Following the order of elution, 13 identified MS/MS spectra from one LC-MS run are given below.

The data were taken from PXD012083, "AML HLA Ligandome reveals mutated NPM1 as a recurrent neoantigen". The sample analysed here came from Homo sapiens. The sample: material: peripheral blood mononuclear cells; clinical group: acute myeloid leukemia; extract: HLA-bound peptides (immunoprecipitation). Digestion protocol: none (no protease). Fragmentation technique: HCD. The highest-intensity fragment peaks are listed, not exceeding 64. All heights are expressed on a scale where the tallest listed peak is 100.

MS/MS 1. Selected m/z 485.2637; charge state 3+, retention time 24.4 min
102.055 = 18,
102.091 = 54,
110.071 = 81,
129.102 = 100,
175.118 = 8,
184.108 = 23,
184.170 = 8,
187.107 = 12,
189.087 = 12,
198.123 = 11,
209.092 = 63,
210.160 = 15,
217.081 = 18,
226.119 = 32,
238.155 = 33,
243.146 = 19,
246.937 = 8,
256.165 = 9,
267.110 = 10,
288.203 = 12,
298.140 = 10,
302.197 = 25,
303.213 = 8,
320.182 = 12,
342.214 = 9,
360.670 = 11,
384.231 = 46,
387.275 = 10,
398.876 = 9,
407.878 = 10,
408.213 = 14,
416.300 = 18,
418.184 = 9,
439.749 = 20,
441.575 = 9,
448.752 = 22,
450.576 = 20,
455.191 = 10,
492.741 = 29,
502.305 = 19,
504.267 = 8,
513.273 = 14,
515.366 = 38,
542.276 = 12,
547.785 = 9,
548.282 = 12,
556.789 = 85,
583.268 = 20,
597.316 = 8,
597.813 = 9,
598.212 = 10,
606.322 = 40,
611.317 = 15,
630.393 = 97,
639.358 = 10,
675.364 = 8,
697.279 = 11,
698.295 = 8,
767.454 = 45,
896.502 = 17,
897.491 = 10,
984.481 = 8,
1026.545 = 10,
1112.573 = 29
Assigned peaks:
y2 303.213
y3 416.300
y4 515.366
y5 630.393
y6 767.454
y6++ 384.231
y7 896.502
y7++ 448.752
y8++ 513.273
y9 1112.573
y9++ 556.789
y10++ 606.322
b2 243.146
b3 342.214
y1-H2O 129.102
y7-H2O++ 439.749
y8-H2O++ 504.267
y9-H2O++ 547.785
y9-NH3++ 548.282
y10-H2O++ 597.316
y10-NH3++ 597.813
b2-NH3 226.119
VS internal 187.107
SE-CO internal 189.087
SE internal 217.081
EH internal 267.110
Imm-E 102.055
Imm-H 110.071
Likeliest peptide: NKVSEEHDVLRK
Confidence in the match: 0.99
Alternative assignments: none close
PTMs: none
Error: +0.5 ppm
From protein: Hematopoietic lineage cell-specific protein (HCLS1, P14317)

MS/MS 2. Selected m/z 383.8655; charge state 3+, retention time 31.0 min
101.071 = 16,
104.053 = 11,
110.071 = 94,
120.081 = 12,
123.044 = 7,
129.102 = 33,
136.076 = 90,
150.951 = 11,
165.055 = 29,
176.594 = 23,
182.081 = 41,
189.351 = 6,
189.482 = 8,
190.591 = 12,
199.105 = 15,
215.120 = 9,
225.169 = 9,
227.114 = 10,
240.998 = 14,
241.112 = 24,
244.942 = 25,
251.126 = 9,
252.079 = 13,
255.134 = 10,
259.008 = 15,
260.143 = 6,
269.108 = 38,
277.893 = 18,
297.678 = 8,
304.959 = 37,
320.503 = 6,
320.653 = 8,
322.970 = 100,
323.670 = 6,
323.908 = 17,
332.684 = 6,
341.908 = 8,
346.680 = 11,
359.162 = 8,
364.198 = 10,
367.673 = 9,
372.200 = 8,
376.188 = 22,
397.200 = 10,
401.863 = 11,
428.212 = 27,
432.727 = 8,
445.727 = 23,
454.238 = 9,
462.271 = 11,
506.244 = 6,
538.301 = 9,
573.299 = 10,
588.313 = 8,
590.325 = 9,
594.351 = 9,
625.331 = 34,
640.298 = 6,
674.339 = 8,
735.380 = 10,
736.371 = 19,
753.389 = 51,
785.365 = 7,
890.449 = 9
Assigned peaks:
y1 182.081
y4 538.301
y5 625.331
y6 753.389
y7 890.449
y7++ 445.727
b2 260.143
b3 397.200
b3++ 199.105
y6-H2O 735.380
b3-NH3++ 190.591
b6-NH3++ 376.188
b7-NH3++ 432.727
MH-CO internal 241.112
MH internal 269.108
QSR internal 372.200
Imm-Q 101.071
Imm-M 104.053
Imm-H 110.071
Imm-Y 136.076
Likeliest peptide: KMHQSRISY
Confidence in the match: 0.99
Alternative assignments: none close
PTMs: none
Error: -1.2 ppm
From protein: Abnormal spindle-like microcephaly-associated protein (ASPM, Q8IZT6)

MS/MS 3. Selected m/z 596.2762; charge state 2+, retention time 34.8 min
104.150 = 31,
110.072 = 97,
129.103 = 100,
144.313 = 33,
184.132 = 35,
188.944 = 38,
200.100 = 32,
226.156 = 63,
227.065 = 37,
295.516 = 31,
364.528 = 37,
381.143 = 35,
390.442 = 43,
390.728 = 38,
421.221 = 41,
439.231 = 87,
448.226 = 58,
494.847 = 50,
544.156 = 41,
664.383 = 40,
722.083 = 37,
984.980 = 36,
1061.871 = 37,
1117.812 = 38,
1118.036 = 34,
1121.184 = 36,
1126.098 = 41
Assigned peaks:
y4 439.231
y6 664.383
b2 227.065
b4 381.143
y4-H2O 421.221
Imm-H 110.072
Likeliest peptide: (pyro)-QDGPM(ox)PKPHSV
Confidence in the match: 0.90
Alternative assignments: none close
PTMs: cyclisation to pyroglutamate on the N-terminus and oxidation on M5
Error: -1.0 ppm
From protein: Vesicle-associated membrane protein-associated protein A (VAPA, Q9P0L0)

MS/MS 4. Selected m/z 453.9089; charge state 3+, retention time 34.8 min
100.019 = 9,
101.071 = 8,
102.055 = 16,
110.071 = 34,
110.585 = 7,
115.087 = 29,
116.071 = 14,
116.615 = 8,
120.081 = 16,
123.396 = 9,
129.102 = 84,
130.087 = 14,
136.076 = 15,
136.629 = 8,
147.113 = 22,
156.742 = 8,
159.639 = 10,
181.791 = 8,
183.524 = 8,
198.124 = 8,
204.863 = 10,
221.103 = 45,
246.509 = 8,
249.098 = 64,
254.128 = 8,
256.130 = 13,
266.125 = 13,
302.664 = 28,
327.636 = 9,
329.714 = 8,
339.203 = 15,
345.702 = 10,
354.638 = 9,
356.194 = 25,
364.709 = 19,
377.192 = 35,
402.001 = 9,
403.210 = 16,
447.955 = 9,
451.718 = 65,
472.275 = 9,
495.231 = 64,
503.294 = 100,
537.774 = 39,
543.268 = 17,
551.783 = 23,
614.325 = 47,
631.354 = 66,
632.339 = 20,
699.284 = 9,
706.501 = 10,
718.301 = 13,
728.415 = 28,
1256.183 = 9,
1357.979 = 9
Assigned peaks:
y5 503.294
y6 631.354
y7 728.415
y7++ 364.709
b2 249.098
b3 377.192
y1-H2O 102.055
y6-NH3 614.325
y7-NH3++ 356.194
b5-H2O 543.268
a2 221.103
PSA internal 256.130
Imm-Q 101.071
Imm-H 110.071
Likeliest peptide: (pyro)-QHKPSAPQGGRLT
Confidence in the match: 0.90
Alternative assignments: none close
PTMs: cyclisation to pyroglutamate on the N-terminus
Error: -0.5 ppm
From protein: Ras-related protein Rab-14 (RAB14, P61106)

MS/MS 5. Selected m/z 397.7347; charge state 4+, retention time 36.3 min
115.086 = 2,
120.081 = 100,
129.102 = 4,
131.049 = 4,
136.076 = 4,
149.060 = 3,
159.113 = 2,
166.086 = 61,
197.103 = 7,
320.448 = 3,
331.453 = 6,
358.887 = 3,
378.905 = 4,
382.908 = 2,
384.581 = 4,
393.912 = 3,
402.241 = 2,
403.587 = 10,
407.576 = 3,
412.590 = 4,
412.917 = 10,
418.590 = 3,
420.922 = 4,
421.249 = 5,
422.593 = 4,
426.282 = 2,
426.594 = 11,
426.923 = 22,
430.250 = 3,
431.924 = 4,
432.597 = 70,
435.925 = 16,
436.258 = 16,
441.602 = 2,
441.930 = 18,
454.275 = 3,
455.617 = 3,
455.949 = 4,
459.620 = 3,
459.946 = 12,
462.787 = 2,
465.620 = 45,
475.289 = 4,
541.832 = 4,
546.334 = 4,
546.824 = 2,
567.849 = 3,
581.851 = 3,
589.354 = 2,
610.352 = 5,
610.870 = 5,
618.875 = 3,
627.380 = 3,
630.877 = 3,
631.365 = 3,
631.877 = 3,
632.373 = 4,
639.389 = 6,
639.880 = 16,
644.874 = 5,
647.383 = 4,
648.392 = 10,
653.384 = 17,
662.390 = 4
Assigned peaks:
y1 166.086
b4 426.282
b11+++ 393.912
b12++ 618.875
b12+++ 412.917
b13++ 662.390
b13+++ 441.930
b2-NH3 197.103
b10-NH3++ 546.334
b11-NH3++ 581.851
b12-NH3++ 610.352
b13-H2O++ 653.384
Imm-F 120.081
Likeliest peptide: GRVIRGQRKGAGSVF
Confidence in the match: 0.90
Alternative assignments: none close
PTMs: none
Error: -1.3 ppm
From protein: Large ribosomal subunit protein uL2 (RPL8, P62917)

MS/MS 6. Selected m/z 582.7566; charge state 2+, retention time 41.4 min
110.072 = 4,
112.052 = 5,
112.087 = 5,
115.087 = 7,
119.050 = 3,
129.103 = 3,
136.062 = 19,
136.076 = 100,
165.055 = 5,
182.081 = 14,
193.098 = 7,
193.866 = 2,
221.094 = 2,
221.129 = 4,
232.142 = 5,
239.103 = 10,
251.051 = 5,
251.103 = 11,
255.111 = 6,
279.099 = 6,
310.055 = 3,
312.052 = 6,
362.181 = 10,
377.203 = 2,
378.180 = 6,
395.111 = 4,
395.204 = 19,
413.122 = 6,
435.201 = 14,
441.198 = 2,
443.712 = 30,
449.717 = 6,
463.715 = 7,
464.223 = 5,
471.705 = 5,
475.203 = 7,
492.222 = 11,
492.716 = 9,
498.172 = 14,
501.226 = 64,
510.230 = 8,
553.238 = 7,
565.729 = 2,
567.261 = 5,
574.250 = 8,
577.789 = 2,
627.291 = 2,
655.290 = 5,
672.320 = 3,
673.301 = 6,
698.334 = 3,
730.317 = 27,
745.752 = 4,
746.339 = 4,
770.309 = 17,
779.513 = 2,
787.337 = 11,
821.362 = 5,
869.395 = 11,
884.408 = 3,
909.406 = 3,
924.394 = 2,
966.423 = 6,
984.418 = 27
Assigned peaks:
y1 182.081
y2 239.103
y3 395.204
y4 510.230
y5 673.301
y6 730.317
y7++ 443.712
y8++ 501.226
b2 279.099
b3 435.201
b4 492.222
b5 655.290
b6 770.309
b7++ 463.715
y2-H2O 221.094
y3-NH3 378.180
y7-NH3 869.395
y8-NH3 984.418
y8-NH3++ 492.716
a2 251.103
a4 464.223
a5 627.291
prec-NH3++ 574.250
Imm-R-NH3 112.087
Imm-Y 136.076
Likeliest peptide: YDRGYDRGY
Confidence in the match: 0.99
Alternative assignments: none close
PTMs: none
Error: -0.8 ppm

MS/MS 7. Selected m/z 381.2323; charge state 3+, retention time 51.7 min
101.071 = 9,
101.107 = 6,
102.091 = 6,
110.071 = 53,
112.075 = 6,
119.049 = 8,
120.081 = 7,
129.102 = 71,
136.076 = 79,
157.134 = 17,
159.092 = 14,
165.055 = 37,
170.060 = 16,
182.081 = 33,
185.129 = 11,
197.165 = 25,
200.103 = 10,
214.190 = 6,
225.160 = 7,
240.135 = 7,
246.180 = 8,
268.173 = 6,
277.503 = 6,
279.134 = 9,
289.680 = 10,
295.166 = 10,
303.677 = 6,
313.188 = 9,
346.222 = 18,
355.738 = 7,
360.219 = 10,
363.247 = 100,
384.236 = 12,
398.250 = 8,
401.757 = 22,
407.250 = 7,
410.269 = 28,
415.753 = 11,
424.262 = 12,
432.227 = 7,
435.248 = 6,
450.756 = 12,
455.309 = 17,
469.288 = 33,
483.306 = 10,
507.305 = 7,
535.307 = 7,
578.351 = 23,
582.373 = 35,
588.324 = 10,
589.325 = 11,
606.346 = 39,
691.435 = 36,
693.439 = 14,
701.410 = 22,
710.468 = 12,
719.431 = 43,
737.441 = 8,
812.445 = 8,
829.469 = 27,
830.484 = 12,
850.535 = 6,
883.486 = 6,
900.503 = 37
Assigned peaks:
y1 182.081
y2 295.166
y3 432.227
y4 588.324
y5 701.410
y6 829.469
y7 900.503
y7++ 450.756
b6 710.468
b6++ 355.738
y6-NH3 812.445
y7-NH3 883.486
b2-NH3 225.160
b6-NH3 693.439
b7-NH3++ 415.753
a1 101.107
a2 214.190
LAQ internal 313.188
QIR internal 398.250
IRH internal 407.250
AQIR internal 469.288
QIRH internal 535.307
Imm-Q 101.071
Imm-H 110.071
Imm-Y 136.076
Likeliest peptide: KLAQIRHIY
Confidence in the match: 0.99
Alternative assignments: none close
PTMs: none
Error: -1.5 ppm
From protein: Pre-B-cell leukemia transcription factor 2 (PBX2, P40425)

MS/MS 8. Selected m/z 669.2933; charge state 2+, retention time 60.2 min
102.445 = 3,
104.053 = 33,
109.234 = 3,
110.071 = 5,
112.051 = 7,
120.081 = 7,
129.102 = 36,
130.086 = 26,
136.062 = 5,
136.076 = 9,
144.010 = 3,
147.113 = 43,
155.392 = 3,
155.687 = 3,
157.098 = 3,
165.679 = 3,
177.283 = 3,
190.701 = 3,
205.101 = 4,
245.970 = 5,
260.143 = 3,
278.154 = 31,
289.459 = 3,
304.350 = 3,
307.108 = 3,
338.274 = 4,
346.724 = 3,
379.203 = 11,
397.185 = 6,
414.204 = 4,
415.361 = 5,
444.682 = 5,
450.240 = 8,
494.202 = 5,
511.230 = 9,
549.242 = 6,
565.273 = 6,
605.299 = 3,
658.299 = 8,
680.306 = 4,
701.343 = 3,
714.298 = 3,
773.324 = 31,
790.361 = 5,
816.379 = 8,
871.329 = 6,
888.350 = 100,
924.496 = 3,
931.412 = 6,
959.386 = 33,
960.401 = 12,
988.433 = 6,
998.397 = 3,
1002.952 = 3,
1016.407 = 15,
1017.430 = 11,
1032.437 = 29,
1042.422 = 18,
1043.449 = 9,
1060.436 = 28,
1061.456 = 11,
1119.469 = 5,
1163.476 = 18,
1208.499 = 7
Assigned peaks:
y1 147.113
y2 278.154
y3 379.203
y4 450.240
y5 565.273
b3 397.185
b4 511.230
b5 658.299
b6 773.324
b7 888.350
b7++ 444.682
b8 959.386
b9 1060.436
y1-H2O 129.102
y1-NH3 130.086
y2-H2O 260.143
b4-NH3 494.202
b7-NH3 871.329
b9-H2O 1042.422
a9 1032.437
Imm-M 104.053
Imm-F 120.081
Likeliest peptide: (pyro)-QERNFDDATMK
Confidence in the match: 0.99
Alternative assignments: none close
PTMs: cyclisation to pyroglutamate on the N-terminus
Error: +0.2 ppm
From protein: Calponin-2 (CNN2, Q99439)

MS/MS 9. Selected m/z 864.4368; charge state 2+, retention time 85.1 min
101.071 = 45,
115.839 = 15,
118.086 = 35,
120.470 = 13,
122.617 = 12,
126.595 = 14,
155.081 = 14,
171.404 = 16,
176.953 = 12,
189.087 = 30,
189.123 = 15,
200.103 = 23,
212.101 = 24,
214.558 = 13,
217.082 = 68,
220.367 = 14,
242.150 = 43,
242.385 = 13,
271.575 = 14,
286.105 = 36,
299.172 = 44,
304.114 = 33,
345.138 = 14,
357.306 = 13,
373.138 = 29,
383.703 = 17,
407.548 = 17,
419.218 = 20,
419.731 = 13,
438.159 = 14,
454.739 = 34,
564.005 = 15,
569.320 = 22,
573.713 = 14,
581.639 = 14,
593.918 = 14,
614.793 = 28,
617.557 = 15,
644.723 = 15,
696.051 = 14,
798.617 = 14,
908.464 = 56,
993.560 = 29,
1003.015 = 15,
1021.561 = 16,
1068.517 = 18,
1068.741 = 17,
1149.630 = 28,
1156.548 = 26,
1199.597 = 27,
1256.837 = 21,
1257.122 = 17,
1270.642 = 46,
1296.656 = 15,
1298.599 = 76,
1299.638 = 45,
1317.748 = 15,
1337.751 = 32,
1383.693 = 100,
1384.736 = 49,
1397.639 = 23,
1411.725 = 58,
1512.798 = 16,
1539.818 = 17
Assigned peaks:
y1 118.086
y2 189.123
b2 217.082
b3 304.114
b13 1298.599
y3-H2O 299.172
b3-H2O 286.105
b4-H2O 373.138
a2 189.087
Imm-Q 101.071
Likeliest peptide: TDSSPNQARAQAALQAV
Confidence in the match: 0.90
Alternative assignments: none close
PTMs: none
Error: -0.4 ppm
From protein: Polypyrimidine tract-binding protein 1 (PTBP1, P26599)

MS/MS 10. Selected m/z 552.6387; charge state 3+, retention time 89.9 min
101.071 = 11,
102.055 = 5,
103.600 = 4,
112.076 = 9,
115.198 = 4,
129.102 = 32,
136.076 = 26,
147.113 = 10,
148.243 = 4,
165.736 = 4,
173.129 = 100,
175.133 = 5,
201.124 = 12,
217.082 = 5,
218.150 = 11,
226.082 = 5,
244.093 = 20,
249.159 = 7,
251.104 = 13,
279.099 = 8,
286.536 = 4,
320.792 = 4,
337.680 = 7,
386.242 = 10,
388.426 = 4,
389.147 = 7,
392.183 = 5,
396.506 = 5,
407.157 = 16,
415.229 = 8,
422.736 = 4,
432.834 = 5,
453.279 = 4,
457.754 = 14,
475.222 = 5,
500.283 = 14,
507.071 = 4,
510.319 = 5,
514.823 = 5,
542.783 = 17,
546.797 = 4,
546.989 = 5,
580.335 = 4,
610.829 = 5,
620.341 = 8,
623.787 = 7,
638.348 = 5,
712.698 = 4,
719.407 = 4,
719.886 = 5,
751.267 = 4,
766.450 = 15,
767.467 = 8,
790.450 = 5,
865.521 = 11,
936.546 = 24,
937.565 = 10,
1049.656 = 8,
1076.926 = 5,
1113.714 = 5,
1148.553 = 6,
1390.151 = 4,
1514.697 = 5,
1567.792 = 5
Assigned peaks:
y1 147.113
y2 218.150
y5 638.348
y6 766.450
y7 865.521
y8 936.546
b2 201.124
b12++ 719.886
y1-H2O 129.102
y5-H2O 620.341
a2 173.129
KEK internal 386.242
DYI internal 392.183
QDY internal 407.157
Imm-Q 101.071
Imm-E 102.055
Imm-Y 136.076
Likeliest peptide: SLQDYIAVKEKYAK
Confidence in the match: 0.99
Alternative assignments: none close
PTMs: none
Error: +0.8 ppm
From protein: Small ribosomal subunit protein uS7 (RPS5, P46782)

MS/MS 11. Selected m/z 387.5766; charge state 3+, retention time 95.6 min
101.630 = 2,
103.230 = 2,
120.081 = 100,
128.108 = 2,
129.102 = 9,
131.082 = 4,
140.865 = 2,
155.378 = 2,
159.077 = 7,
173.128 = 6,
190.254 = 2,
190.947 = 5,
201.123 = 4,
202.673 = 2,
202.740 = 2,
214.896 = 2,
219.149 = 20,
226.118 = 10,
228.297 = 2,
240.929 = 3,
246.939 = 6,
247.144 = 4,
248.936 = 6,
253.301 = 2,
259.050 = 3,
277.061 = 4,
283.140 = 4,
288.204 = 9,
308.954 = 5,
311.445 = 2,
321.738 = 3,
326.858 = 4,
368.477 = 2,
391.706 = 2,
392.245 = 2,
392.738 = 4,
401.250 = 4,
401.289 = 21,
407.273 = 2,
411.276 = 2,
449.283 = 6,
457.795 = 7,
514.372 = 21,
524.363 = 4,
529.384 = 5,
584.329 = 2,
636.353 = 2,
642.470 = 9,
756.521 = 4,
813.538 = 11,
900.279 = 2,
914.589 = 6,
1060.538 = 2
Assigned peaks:
y2 288.204
y3 401.289
y4 514.372
y5 642.470
y5++ 321.738
y6 756.521
y7 813.538
y7++ 407.273
y8 914.589
y8++ 457.795
b2 247.144
y8-NH3++ 449.283
a2 219.149
TG-CO internal 131.082
TG internal 159.077
VT-CO internal 173.128
VT internal 201.123
Imm-F 120.081
Likeliest peptide: FVTGNKILRI
Confidence in the match: 0.99
Alternative assignments: none close
PTMs: none
Error: +0.2 ppm
From protein: Small ribosomal subunit protein uS15 (RPS13, P62277)

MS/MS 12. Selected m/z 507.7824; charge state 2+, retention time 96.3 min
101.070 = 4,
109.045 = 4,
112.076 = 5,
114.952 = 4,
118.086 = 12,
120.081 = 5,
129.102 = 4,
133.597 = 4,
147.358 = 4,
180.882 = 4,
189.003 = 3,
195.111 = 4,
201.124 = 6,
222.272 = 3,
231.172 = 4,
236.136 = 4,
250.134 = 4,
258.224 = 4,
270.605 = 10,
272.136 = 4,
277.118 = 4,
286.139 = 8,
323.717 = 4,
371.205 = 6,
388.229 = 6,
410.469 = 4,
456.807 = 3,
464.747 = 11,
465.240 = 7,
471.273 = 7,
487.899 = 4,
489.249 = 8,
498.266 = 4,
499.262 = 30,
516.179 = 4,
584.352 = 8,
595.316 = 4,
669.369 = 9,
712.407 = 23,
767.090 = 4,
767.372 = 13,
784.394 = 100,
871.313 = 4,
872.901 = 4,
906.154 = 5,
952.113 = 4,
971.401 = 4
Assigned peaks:
y1 118.086
y2 231.172
b2 272.136
b3 371.205
b4 499.262
b4++ 250.134
b6 669.369
b7 784.394
b5-NH3 595.316
b7-NH3 767.372
IGD internal 286.139
Imm-Q 101.070
Likeliest peptide: RDVQIGDIV
Confidence in the match: 0.99
Alternative assignments: none close
PTMs: none
Error: -0.3 ppm
From protein: Small ribosomal subunit protein uS17 (RPS11, P62280)

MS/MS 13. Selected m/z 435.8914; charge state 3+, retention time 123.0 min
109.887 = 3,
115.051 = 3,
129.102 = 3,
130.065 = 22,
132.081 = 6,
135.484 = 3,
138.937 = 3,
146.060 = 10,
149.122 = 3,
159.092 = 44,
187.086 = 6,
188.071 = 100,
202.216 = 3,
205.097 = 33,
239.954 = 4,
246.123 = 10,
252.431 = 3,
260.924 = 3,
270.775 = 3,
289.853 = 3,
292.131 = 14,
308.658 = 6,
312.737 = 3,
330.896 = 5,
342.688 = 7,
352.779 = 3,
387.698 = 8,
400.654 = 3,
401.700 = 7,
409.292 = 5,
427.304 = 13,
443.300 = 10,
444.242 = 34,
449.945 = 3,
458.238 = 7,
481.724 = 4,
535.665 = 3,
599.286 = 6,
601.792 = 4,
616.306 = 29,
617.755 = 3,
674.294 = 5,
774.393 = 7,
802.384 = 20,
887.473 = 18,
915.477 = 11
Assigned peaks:
y1 205.097
y2 292.131
b5 616.306
b5++ 308.658
b6 802.384
b6++ 401.700
b7 915.477
b7++ 458.238
y1-H2O 187.086
b5-NH3 599.286
a6 774.393
a7 887.473
Imm-W 159.092
Likeliest peptide: KTRDDWLVSW
Confidence in the match: 0.99
Alternative assignments: none close
PTMs: none
Error: +0.8 ppm
From protein: DNA-dependent protein kinase catalytic subunit (PRKDC, P78527)